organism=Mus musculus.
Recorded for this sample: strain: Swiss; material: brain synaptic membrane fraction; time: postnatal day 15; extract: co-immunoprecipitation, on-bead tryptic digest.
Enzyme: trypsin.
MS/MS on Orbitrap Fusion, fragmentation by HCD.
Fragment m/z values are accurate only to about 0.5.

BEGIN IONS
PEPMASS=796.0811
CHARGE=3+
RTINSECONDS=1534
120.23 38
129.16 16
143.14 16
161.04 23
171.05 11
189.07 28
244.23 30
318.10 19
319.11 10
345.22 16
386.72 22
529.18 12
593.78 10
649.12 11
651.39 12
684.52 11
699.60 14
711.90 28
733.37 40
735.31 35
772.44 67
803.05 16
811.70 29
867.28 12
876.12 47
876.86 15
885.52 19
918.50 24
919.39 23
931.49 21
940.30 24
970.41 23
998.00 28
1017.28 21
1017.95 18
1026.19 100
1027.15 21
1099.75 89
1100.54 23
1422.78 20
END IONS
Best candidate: STFGNEEQAPLKQALPSKDTPK (0.99)
Modifications: none | Elemental formula: C104H168N28O36 | Monoisotopic mass: 2385.2176 Da | Precursor mass error: +1.6 ppm | Source protein: Microtubule-associated tumor suppressor candidate 2 homolog (Mtus2, Q3UHD3) | Residues: 867-888 | Organism: Mus musculus
Assignments: 244.23 (y2) | 345.22 (y3) | 772.44 (y7) | 386.72 (y7^2) | 885.52 (y8) | 1422.78 (y13) | 711.90 (y13^2) | 811.70 (y15^2) | 876.12 (y16^2) | 998.00 (y18^2) | 1026.19 (y19^2) | 684.52 (y19^3) | 1099.75 (y20^2) | 733.37 (y20^3) | 189.07 (b2) | 129.16 (y1-H2O) | 931.49 (y17-H2O^2) | 1017.28 (y19-H2O^2) | 171.05 (b2-H2O) | 318.10 (b3-H2O) | 161.04 (a2) | 120.23 (F immonium)